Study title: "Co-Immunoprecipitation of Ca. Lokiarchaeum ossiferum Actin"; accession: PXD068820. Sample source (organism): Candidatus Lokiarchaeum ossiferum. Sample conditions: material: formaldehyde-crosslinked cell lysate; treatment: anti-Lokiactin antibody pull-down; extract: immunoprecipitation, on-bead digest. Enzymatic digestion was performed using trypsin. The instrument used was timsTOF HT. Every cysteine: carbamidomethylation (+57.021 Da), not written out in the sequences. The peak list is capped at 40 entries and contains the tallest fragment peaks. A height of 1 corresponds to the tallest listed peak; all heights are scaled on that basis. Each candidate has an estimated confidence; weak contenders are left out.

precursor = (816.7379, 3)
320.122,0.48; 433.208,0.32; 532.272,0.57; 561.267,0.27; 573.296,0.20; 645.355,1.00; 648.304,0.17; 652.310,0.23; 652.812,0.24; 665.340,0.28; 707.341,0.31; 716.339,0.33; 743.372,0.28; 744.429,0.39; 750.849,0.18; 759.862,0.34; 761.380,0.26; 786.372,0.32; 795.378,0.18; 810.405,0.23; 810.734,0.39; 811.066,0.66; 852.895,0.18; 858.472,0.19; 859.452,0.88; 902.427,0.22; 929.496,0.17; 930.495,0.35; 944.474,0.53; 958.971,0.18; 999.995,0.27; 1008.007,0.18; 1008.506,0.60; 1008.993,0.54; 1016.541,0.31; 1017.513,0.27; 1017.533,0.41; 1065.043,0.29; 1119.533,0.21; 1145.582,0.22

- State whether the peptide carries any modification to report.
  Yes, the peptide bears deamidation on N1 and deamidation on N16.

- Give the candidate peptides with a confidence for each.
  N(+0.98)GFIQSLKDDPSQSAN(+0.98)VLGEAQK - near certain, 98%

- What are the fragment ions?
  [(320.122, "b3"), (433.208, "b4"), (532.272, "y5"), (561.267, "b5"), (573.296, "y11++"), (645.355, "y6"), (648.304, "b6"), (652.310, "b12++"), (652.812, "b12++ isotope"), (665.340, "y13++"), (707.341, "b13-H2O++"), (716.339, "b13++"), (743.372, "b7-H2O"), (744.429, "y7"), (750.849, "b14-H2O++"), (759.862, "b14++"), (761.380, "b7"), (786.372, "b15-H2O++"), (795.378, "b15++"), (810.734, "p-H2O+++"), (811.066, "p-NH3+++"), (852.895, "b16++"), (859.452, "y8"), (902.427, "b17++"), (930.495, "y9"), (944.474, "y18++"), (958.971, "b18++"), (999.995, "y19-NH3++"), (1008.506, "y19++"), (1017.513, "y10"), (1065.043, "y20++"), (1119.533, "b10"), (1145.582, "y11")]

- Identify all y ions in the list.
  y5, y6, y7, y8, y9, y10, y11, y13, y18, y19 and y20.

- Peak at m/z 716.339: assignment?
  The peak at m/z 716.339 comes from b13++, that is, the first 13 residues (NGFIQSLKDDPSQ), charge 2+.